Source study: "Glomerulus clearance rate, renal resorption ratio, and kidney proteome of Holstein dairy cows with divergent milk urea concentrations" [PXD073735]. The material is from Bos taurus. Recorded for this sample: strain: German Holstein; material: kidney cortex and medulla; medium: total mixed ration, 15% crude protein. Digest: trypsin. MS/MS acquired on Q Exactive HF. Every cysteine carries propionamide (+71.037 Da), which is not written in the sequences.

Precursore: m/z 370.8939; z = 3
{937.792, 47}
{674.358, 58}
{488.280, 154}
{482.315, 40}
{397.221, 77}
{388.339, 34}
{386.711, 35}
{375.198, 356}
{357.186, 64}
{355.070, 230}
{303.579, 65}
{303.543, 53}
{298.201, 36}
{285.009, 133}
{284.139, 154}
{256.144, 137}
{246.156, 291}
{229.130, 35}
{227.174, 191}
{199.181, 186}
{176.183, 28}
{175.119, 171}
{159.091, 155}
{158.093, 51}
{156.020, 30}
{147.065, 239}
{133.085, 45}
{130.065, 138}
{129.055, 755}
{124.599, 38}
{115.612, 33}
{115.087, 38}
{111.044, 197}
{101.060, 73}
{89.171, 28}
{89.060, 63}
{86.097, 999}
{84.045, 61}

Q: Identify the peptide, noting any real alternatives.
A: LLLPWLEAR [0.99]

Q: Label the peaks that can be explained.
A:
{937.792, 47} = n/a
{674.358, 58} = y5
{488.280, 154} = y4
{482.315, 40} = n/a
{397.221, 77} = int(LPW)
{388.339, 34} = n/a
{386.711, 35} = n/a
{375.198, 356} = y3
{357.186, 64} = y3-H2O
{355.070, 230} = n/a
{303.579, 65} = n/a
{303.543, 53} = n/a
{298.201, 36} = n/a
{285.009, 133} = n/a
{284.139, 154} = int(PW)
{256.144, 137} = int(PW-CO)
{246.156, 291} = y2
{229.130, 35} = y2-NH3
{227.174, 191} = b2
{199.181, 186} = a2
{176.183, 28} = n/a
{175.119, 171} = y1
{159.091, 155} = W immonium
{158.093, 51} = y1-NH3
{156.020, 30} = n/a
{147.065, 239} = n/a
{133.085, 45} = n/a
{130.065, 138} = n/a
{129.055, 755} = n/a
{124.599, 38} = n/a
{115.612, 33} = n/a
{115.087, 38} = n/a
{111.044, 197} = n/a
{101.060, 73} = n/a
{89.171, 28} = n/a
{89.060, 63} = n/a
{86.097, 999} = L/I immonium
{84.045, 61} = E-H2O immonium

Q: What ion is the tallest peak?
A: The identity of the m/z 86.097 peak is L/I immonium: the immonium ion of leucine or isoleucine.

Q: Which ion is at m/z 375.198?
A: m/z: 375.198 | Ion: y3 | Description: the last 3 residues (EAR), charge 1+